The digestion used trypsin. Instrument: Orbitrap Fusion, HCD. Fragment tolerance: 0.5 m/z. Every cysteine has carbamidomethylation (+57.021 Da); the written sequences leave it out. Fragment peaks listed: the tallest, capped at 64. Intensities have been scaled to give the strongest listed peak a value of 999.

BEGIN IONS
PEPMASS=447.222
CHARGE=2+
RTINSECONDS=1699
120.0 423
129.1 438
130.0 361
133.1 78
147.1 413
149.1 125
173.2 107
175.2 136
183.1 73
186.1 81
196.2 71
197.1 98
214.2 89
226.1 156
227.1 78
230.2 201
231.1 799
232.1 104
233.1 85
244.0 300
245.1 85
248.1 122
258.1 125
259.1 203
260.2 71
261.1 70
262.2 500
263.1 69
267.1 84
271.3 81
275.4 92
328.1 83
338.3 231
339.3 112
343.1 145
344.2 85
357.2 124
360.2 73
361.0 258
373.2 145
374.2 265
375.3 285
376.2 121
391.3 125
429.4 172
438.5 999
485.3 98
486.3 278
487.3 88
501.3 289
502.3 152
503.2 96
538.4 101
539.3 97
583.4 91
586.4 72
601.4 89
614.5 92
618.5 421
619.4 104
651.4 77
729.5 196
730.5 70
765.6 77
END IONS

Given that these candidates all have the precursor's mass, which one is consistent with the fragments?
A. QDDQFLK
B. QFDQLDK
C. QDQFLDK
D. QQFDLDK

Which one? B, QFDQLDK.

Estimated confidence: secure, 99%
Peak labels: [(438.5, "precursor-H2O++"), (262.2, "y_2"), (129.1, "y_1-H2O"), (120.0, "F immonium"), (618.5, "y_5"), (147.1, "y_1"), (501.3, "b_4-H2O"), (375.3, "y_3"), (486.3, "y_4-NH3"), (374.2, "b_3-NH3"), (259.1, "b_2-NH3"), (373.2, "b_3-H2O"), (258.1, "b_2-H2O"), (391.3, "b_3"), (248.1, "a_2"), (619.4, "y_5 isotope"), (485.3, "y_4-H2O"), (487.3, "y_4-NH3 isotope"), (765.6, "y_6")]